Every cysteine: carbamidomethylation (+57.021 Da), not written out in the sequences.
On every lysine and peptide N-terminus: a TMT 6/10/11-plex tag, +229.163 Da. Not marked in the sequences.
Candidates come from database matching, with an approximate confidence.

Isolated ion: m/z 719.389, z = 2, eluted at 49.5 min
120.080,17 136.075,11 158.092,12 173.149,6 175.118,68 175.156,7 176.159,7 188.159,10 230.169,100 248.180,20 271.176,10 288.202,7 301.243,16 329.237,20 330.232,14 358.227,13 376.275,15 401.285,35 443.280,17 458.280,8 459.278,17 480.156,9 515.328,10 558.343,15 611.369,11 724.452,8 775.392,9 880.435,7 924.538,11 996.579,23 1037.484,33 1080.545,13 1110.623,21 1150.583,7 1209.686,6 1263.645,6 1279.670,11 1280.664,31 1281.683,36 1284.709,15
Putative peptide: QTVCGFDLLR (confidence 0.99)
Calculated mass: 1436.7649 Da
Intensity explained: 54%
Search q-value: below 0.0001
Measured neutral mass: 1436.763 Da
Order not shown by the fragments: C4-G5, F6-D7
Peak labels: 120.080 is imm(F), 158.092 is y(1)-NH3, 175.118 is y(1), 230.169 is cleaved tag, 271.176 is y(2)-NH3, 288.202 is y(2), 330.232 is a(1), 358.227 is b(1), 401.285 is y(3), 459.278 is b(2), 480.156 is int CGFD, 558.343 is b(3), 775.392 is b(5), 880.435 is y(7), 1037.484 is b(7), 1080.545 is y(9), 1263.645 is b(9)

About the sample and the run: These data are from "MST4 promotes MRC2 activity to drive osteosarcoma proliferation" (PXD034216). Sample from Homo sapiens. The sample: strain: SaOS-2; material: osteosarcoma cells; tmt mix: MST4 overexpression and empty vector control, three replicates each. Digestion was done with trypsin. The spectra come from Orbitrap Fusion, and fragmentation was by HCD.